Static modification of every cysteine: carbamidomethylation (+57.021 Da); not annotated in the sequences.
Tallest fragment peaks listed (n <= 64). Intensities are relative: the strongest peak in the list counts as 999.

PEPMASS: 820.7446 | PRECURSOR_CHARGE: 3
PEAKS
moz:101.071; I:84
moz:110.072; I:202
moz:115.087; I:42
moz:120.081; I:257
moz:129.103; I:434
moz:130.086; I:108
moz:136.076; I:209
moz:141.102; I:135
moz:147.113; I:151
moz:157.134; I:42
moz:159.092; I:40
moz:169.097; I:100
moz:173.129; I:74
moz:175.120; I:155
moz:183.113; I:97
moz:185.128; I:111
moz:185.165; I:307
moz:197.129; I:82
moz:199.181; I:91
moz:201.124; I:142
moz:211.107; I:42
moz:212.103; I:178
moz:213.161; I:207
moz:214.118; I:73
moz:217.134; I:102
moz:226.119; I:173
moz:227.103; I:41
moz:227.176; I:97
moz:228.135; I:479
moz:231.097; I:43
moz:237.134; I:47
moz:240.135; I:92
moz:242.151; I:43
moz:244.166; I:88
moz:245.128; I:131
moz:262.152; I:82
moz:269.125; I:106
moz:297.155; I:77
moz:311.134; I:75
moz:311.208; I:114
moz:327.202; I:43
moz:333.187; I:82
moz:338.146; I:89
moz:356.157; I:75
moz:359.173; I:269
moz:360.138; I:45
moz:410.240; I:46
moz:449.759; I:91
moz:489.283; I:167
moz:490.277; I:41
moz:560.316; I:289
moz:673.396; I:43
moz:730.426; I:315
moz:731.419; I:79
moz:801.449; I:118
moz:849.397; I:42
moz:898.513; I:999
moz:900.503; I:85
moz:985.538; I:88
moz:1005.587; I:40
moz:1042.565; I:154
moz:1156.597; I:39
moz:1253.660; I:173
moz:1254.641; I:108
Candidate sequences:
#1 LNVTEEYPFNPNGSPAGIAGVASR (firm)
Modifications: none
Formula: C108H166N30O36
Monoisotopic mass: 2459.2081 Da
Precursor mass error: +1.6 ppm
Explained intensity: 66%
Backbone bonds with an ion: 16 of 23
Species: Neurospora crassa
Neutral mass: 2459.212 Da
Residues whose order the peaks leave open: L1-N2, T4-Y7, P8-N10, G20-V21
Fragment ions: 175.120 is y1 | 262.152 is y2 | 333.187 is y3 | 489.283 is y5 | 560.316 is y6 | 673.396 is y7 | 730.426 is y8 | 801.449 is y9 | 898.513 is y10 | 449.759 is y10 2+ | 985.538 is y11 | 1042.565 is y12 | 1156.597 is y13 | 1253.660 is y14 | 228.135 is b2 | 327.202 is b3 | 849.397 is b7 | 245.128 is y2-NH3 | 211.107 is b2-NH3 | 410.240 is b4-H2O | 141.102 is PA-CO internal | 157.134 is IA-CO internal | 169.097 is PA internal | 173.129 is VT-CO internal | 183.113 is VT-H2O internal | 185.128 is IA internal | 201.124 is VT internal | 212.103 is NP internal | 214.118 is NV internal | 226.119 is PAG internal | 231.097 is TE internal | 242.151 is AGI internal | 269.125 is PNG internal | 356.157 is PNGS internal | 359.173 is PFN internal | 360.138 is TEE internal | 120.081 is imm F | 136.076 is imm Y

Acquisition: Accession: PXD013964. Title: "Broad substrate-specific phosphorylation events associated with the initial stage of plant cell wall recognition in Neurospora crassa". The sample is from Neurospora crassa. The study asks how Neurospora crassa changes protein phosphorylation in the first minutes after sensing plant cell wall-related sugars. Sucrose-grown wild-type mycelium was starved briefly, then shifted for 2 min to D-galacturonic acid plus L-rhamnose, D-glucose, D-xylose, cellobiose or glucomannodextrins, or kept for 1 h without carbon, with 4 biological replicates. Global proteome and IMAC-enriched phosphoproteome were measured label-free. Protein cleavage by trypsin. What were the spectra measured on? Q Exactive.